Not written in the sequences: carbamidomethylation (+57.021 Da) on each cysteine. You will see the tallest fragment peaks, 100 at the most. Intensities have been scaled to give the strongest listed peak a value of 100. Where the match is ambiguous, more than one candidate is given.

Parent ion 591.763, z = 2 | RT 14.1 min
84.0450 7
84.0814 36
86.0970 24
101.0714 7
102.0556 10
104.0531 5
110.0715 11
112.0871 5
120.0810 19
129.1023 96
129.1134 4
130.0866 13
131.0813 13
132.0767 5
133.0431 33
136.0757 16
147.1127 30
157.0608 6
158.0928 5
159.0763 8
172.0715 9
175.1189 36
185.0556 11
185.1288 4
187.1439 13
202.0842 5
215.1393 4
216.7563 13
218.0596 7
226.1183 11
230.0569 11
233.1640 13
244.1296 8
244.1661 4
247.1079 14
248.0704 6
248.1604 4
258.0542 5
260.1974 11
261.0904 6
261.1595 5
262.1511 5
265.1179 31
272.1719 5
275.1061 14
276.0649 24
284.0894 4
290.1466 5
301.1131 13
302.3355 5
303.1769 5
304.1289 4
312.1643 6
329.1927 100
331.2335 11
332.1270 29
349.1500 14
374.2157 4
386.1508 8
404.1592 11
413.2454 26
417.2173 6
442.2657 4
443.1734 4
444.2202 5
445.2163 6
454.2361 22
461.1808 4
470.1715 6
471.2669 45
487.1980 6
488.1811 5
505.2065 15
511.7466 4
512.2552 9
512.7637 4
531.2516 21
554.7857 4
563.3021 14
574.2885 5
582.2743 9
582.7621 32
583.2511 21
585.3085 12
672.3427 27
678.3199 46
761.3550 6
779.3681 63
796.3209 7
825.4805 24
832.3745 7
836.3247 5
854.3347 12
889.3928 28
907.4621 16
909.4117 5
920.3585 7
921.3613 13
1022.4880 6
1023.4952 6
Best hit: CDKTFSDGPR
Certainty: 99%
Modifications: only the fixed ones
Formula: C48H75N15O18S
Backbone bonds with an ion: 9 of 9
Neutral mass: 1181.511 Da
Stretches of unproven order: none
Annotation: 329.1927: y3; 779.3681: y7; 678.3199: y6; 84.0814: imm. K-NH3; 175.1189: y1; 133.0431: a1; 582.7621: parent-H2O 2+; 276.0649: b2; 454.2361: y8 2+; 531.2516: y5; 583.2511: parent-NH3 2+; 120.0810: imm. F; 907.4621: y8; 505.2065: b4; 854.3347: b7; 404.1592: b3; 386.1508: b3-H2O; 248.0704: a2; 1023.4952: y9 isotope; 1022.4880: y9; 761.3550: y7-H2O; 312.1643: y3-NH3; 487.1980: b4-H2O; 488.1811: b4-NH3; 112.0871: imm. R-NH3; 258.0542: b2-H2O; 444.2202: y4; 272.1719: y2; 158.0928: y1-NH3; 836.3247: b7-H2O; 511.7466: y9 2+; 129.1134: imm. R

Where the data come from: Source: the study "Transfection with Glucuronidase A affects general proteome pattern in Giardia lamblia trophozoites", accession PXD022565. Sample species: Giardia duodenalis assemblage B. Experimental condition: strain: WBC6; material: trophozoites; genotype: wild type (untransfected); medium: modified TYI-S-33. Digestion enzyme: trypsin. Run on Q Exactive HF, fragmented with HCD.